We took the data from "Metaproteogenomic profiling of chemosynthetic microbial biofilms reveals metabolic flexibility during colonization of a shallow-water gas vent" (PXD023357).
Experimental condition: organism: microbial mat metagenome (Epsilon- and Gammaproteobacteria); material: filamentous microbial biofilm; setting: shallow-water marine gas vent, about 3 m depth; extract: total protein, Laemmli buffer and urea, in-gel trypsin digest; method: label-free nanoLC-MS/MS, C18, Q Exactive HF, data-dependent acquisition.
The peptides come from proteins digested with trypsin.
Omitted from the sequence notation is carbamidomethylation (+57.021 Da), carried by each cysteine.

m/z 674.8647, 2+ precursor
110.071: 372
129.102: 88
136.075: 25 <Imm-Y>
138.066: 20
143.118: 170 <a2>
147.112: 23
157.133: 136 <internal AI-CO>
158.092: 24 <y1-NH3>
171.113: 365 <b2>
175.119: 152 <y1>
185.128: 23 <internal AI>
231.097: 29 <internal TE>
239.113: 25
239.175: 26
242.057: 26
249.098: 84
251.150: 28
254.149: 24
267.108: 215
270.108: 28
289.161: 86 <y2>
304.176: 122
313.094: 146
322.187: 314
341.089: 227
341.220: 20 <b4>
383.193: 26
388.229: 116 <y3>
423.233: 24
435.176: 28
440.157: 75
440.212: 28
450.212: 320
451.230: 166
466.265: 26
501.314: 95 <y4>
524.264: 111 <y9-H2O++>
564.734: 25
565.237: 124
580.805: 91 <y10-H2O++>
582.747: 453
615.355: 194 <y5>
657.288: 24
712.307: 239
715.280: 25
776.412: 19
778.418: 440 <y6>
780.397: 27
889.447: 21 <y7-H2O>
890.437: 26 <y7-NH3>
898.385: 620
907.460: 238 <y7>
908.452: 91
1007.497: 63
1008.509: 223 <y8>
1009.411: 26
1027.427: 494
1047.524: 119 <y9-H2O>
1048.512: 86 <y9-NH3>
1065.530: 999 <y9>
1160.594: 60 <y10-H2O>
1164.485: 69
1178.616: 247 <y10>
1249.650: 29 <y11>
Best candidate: VAIGTEYNLVNR, secure
PTMs: none | Formula: C59H97N17O19 | Error: +0.1 ppm | Matched intensity: 46% | Bonds covered: 11 of 11 | Residues the ladder does not order: none